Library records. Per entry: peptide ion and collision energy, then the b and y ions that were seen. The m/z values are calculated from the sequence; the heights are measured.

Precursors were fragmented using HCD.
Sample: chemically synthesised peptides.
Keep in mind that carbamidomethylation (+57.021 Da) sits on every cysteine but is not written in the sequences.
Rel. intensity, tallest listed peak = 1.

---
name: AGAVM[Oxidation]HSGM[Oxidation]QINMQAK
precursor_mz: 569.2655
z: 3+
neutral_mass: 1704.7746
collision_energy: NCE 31
Mz: [129.066,147.113,200.103,218.150,346.208,477.249,501.710,591.292,630.795,753.847,817.876,832.435,1123.523]
int: [0.40,0.41,0.38,0.48,0.11,0.94,0.11,1.00,0.41,0.41,0.19,0.13,0.12]
ann: ["b2","y1","b3","y2","y3","y4","b10^2+","y5","y11^2+","y13^2+","y15^2+","y7","y10"]

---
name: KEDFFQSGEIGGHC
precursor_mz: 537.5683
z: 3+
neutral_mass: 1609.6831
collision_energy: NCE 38
Mz: [179.048,187.068,215.579,258.145,272.121,316.107,365.153,373.129,373.172,430.150,520.240,543.234,667.309,672.277,729.298,795.367,816.331,882.399,939.421,1068.463]
int: [0.25,0.14,0.01,0.14,0.04,0.68,0.02,0.23,0.15,1.00,0.53,0.42,0.27,0.07,0.14,0.06,0.14,0.02,0.03,0.04]
ann: ["y1","y3^2+","y4^2+","b2","y5^2+","y2","y7^2+","y3","b3","y4","b4","y5","b5","y6","y7","b6","y8","b7","b8","b9"]

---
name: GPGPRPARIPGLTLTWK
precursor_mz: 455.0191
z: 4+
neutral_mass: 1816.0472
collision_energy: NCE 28
Mz: [147.113,155.081,212.103,233.132,274.166,324.689,333.192,333.866,381.231,395.228,424.251,434.240,451.770,458.269,500.296,514.811,528.807,535.991,547.324,554.998,585.349,587.349,628.380,635.873,648.372,676.906,692.415,742.938,915.530]
int: [0.07,0.05,0.01,0.01,0.01,0.01,0.06,0.01,0.01,0.01,0.01,0.12,0.01,0.01,0.03,0.02,0.21,0.09,0.07,1.00,0.17,0.09,0.01,0.10,0.05,0.02,0.02,0.02,0.01]
ann: ["y1","b2","b3","b5^2+","y4^2+","y5^2+","y2","b10^3+","y6^2+","b8^2+","b13^3+","y3","b9^2+","y8^2+","b10^2+","y9^2+","b11^2+","y14^3+","y4","y15^3+","b12^2+","y16^3+","y11^2+","b13^2+","y5","y12^2+","b14^2+","b15^2+","y8"]

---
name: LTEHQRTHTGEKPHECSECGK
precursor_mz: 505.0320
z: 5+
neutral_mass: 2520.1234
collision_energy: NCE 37
Mz: [147.113,204.134,364.165,503.689,552.216,580.240,680.971,709.295,726.657,740.270,759.819,869.313,1103.424]
int: [0.26,0.77,1.00,0.28,0.60,0.50,0.40,0.35,0.45,0.73,0.36,0.76,0.42]
ann: ["y1","y2","y3","y8^2+","y9^2+","y5","y17^3+","y12^2+","y18^3+","y6","y13^2+","y7","y9"]

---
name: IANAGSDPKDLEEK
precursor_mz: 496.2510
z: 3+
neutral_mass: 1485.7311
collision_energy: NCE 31
Mz: [147.113,185.128,276.155,299.171,429.732,518.282,559.272,594.791,633.309,651.812,687.331,858.457,1117.537]
int: [0.53,0.56,0.22,0.12,1.00,0.17,0.29,0.36,0.12,0.94,0.93,0.32,0.24]
ann: ["y1","b2","y2","b3","y7^2+","y4","y10^2+","y11^2+","y5","y12^2+","y13^2+","y7","y10"]

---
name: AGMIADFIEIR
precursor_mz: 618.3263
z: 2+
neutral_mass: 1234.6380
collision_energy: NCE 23
Mz: [175.119,260.106,288.203,373.190,417.246,444.228,488.777,530.330,554.297,559.254,677.398,706.323,792.425,863.462,976.546]
int: [0.10,0.34,0.08,0.27,0.16,0.13,0.12,0.14,0.14,0.05,0.19,0.07,0.45,1.00,0.25]
ann: ["y1","b3","y2","b4","y3","b5","y8^2+","y4","y9^2+","b6","y5","b7","y6","y7","y8"]

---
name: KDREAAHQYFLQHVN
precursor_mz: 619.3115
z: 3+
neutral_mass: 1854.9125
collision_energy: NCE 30
Mz: [133.061,232.129,369.188,404.707,468.736,550.268,610.331,623.802,671.347,680.344,744.373,757.399,808.406,812.903,920.462]
int: [0.32,0.12,0.18,0.28,0.36,0.20,0.14,0.09,0.09,0.23,1.00,0.10,0.27,0.26,0.10]
ann: ["y1","y2","y3","b7^2+","b8^2+","b9^2+","y5","b10^2+","b6","b11^2+","b12^2+","y6","b7","b13^2+","y7"]

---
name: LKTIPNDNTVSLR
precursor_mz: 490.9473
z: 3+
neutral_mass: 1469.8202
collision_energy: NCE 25
Mz: [175.119,188.121,237.655,242.186,288.179,288.203,334.211,343.234,345.201,375.235,391.724,402.714,448.745,456.318,474.303,508.262,548.803,553.371,564.804,575.351,615.328,667.414,679.375,689.394,782.441,804.421,896.484,918.464,997.531,1015.517]
int: [0.10,0.01,0.05,0.27,0.03,0.07,0.04,0.15,0.02,1.00,0.09,0.01,0.04,0.37,0.83,0.94,0.01,0.03,0.05,0.46,0.01,0.05,0.07,0.17,0.12,0.11,0.08,0.06,0.13,0.03]
ann: ["y1","y3^2+","y4^2+","b2","y5^2+","y2","b6^2+","b3","y6^2+","y3","b7^2+","y7^2+","b8^2+","b4","y4","y9^2+","b10^2+","b5","y10^2+","y5","y11^2+","b6","y12^2+","y6","b7","y7","b8","y8","b9","y9"]

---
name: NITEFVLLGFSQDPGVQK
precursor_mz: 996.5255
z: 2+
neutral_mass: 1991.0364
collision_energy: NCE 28
Mz: [147.113,228.134,275.171,329.182,374.240,431.261,458.225,528.314,605.293,643.341,704.361,771.400,817.445,858.432,930.529,987.551,1005.500,1062.521,1134.619,1175.605,1221.651,1288.690,1387.758,1534.826,1663.869]
int: [0.03,0.14,0.12,0.05,0.02,0.02,0.10,1.00,0.20,0.11,0.33,0.09,0.28,0.26,0.15,0.09,0.20,0.90,0.03,0.32,0.01,0.30,0.12,0.05,0.01]
ann: ["y1","b2","y2","b3","y3","y4","b4","y5","b5","y6","b6","y7","b7","y8","b8","b9","y9","y10","b10","y11","b11","y12","y13","y14","y15"]

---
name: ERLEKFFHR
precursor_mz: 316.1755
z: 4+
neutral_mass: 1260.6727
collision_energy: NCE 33
Mz: [156.593,175.119,230.127,286.151,303.661,312.178,328.690,367.708,399.235,459.246,528.278,606.315,656.373]
int: [0.10,1.00,0.06,0.33,0.10,0.68,0.02,0.03,0.10,0.63,0.05,0.44,0.03]
ann: ["y2^2+","y1","y3^2+","b2","y4^2+","y2","b5^2+","y5^2+","b3","y3","b4","y4","b5"]

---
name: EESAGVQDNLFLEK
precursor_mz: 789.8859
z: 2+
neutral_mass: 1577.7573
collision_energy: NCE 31
Mz: [147.113,259.092,276.155,346.124,389.239,474.183,503.764,536.308,553.298,617.327,649.392,701.310,763.435,878.462,1006.520,1105.589,1162.610,1233.647,1320.679]
int: [0.22,0.41,0.31,0.17,0.45,0.10,0.03,0.61,0.02,0.03,0.16,0.02,0.28,0.55,1.00,0.27,0.82,0.24,0.31]
ann: ["y1","b2","y2","b3","y3","b5","y8^2+","y4","y9^2+","y11^2+","y5","b7","y6","y7","y8","y9","y10","y11","y12"]